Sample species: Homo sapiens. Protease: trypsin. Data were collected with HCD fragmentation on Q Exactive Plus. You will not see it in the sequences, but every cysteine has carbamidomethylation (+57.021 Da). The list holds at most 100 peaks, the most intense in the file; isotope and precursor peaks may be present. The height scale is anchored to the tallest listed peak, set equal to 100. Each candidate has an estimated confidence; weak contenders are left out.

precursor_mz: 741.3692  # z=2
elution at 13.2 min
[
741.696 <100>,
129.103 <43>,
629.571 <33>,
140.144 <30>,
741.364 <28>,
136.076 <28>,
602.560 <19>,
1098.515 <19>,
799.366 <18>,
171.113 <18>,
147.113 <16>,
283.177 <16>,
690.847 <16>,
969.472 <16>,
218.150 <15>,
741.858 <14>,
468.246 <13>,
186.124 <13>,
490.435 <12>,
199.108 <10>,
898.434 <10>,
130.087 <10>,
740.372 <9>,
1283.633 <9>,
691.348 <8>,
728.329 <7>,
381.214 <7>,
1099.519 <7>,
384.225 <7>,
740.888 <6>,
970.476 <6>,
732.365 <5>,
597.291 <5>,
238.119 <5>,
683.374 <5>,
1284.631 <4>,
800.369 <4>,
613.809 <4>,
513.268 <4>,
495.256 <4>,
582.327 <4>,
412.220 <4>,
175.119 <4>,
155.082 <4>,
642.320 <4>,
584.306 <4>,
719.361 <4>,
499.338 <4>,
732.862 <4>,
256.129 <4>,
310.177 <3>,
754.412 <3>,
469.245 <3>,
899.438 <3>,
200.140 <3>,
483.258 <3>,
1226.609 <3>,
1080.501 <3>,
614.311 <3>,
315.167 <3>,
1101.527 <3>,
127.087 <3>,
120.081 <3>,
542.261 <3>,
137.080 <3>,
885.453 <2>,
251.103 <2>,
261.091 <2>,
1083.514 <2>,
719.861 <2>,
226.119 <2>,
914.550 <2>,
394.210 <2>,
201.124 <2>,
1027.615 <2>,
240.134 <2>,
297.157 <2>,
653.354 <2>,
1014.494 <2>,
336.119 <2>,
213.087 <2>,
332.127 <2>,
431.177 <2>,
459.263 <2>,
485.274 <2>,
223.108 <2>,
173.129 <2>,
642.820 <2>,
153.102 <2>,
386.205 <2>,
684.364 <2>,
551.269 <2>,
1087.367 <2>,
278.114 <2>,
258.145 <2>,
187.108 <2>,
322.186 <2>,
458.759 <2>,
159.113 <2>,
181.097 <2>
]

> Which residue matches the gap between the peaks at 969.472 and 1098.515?
Spacing 129.043 -> glutamate (E), residue mass 129.043.

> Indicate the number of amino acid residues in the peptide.
Residue count: 14.

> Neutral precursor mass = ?
Applying (m/z − 1.00728) × 2 yields 1480.724 Da.

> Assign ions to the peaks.
ion	m/z
y1 +K	147.11
y2 +A	218.15
y3 +Y	381.21
y4 +S	468.25
y5 +E	597.29
y6 +M	728.33
y7 +A	799.37
y8 +V	898.43
y9 +A	969.47
y10 +E	1098.52
y11 +K	1226.61
y11++	613.81
y12 +G	1283.63
y12++	642.32
y13++ +P	690.85
b2 +TP	199.11
b3 +G	256.13
b4 +K	384.23
b5 +E	513.27
b6 +A	584.31
b7 +V	683.37
b8 +A	754.41
b9 +M	885.45
b10 +E	1014.49
b11 +S	1101.53
b11++	551.27
y1-H2O	129.10
y1-NH3	130.09
y2-H2O	200.14
y2-NH3	201.12
y10-H2O	1080.50
b2-H2O	181.10
b3-H2O	238.12
b5-H2O	495.26
b11-H2O	1083.51
b11-H2O++	542.26
a2	171.11
a5	485.27
parent-H2O++	732.37
internal-PG-CO	127.09
internal-PG	155.08
internal-GK	186.12
internal-SY-CO	223.11
internal-KE-H2O	240.13
internal-SY	251.10
internal-KE	258.15
internal-ME	261.09
internal-PGK	283.18
internal-GKE-H2O	297.16
internal-GKE	315.17
internal-AME	332.13
internal-GKEA	386.21
internal-PGKE	412.22
internal-PGKEA	483.26
internal-PGKEAV	582.33
Y immonium	136.08
Y immonium isotope	137.08
y4 isotope	469.25
y11++ isotope	614.31
y12++ isotope	642.82
y13++ isotope	691.35
parent-H2O++ isotope	732.86
y7 isotope	800.37
y8 isotope	899.44
y9 isotope	970.48
y10 isotope	1099.52
y12 isotope	1284.63

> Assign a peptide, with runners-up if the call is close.
TPGKEAVAMESYAK
Confidence: 0.99